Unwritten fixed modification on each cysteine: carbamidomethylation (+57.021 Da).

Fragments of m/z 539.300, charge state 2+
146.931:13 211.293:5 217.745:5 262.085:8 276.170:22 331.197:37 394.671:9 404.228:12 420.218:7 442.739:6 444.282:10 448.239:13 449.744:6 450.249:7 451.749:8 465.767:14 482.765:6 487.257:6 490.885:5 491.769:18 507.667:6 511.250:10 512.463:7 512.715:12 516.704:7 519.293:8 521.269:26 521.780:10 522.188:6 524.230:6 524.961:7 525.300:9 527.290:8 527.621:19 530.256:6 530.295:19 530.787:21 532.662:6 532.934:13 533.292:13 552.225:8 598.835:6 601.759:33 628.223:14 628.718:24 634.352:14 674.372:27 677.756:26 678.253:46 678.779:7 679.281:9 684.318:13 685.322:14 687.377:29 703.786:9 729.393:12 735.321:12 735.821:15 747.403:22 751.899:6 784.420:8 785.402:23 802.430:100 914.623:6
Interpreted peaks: y3 = 331.197; y4 = 444.282; y6 = 674.372; y7 = 802.430; y8²⁺ = 465.767; b2 = 276.170; b3 = 404.228; b6 = 747.403; y7-H2O = 784.420; y7-NH3 = 785.402; b6-H2O = 729.393; precursor-H2O²⁺ = 530.295; precursor-NH3²⁺ = 530.787
Candidates:
- FKQETLPSK (almost certain, 99%)
Modified residues: none
Elemental formula: C49H80N12O15
Backbone bonds with an ion: 5 of 8
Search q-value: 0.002
Source protein: Osteopontin (SPP1, P10451)
Residues: 69-77
Protein's organism: Homo sapiens
Peptide ends: one end was not made by the enzyme
Order not shown by the fragments: E4-T5, P7-K9

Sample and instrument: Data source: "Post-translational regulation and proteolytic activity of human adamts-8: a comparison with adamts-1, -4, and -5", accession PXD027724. Sample species: Homo sapiens. Sample details: material: recombinant osteopontin in vitro digest; treatment: ADAMTS8 digestion. Proteolysis: trypsin. Mass spectrometer: Orbitrap Fusion Lumos. Fragmentation method: CID.